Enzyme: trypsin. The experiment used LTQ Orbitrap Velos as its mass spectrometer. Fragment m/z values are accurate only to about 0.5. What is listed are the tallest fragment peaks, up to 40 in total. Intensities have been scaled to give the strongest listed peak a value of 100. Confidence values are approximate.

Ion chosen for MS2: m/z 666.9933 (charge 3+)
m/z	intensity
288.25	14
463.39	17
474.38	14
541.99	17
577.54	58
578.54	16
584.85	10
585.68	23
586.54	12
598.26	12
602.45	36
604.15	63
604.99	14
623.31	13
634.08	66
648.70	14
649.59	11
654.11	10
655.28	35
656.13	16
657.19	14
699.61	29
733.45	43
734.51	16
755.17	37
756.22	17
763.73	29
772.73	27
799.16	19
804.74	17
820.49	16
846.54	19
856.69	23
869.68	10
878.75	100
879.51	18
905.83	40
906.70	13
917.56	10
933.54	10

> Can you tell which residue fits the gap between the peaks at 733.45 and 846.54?
It works out to 113.09, which fits leucine or isoleucine (L/I) (residue mass 113.08).

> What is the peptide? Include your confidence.
#1 DQPDPHHAALALMQADLR | 99%

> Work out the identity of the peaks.
288.25: y2
474.38: y4
541.99: b10(2+)
577.54: b11(2+)
602.45: y5
634.08: b12(2+)
655.28: y12(2+)
699.61: b13(2+)
733.45: y6
734.51: y6 M+1
763.73: b14(2+) or y14-H2O(2+)
772.73: y14(2+)
799.16: b15(2+)
846.54: y7
856.69: b16(2+)
878.75: y16(2+)
917.56: y8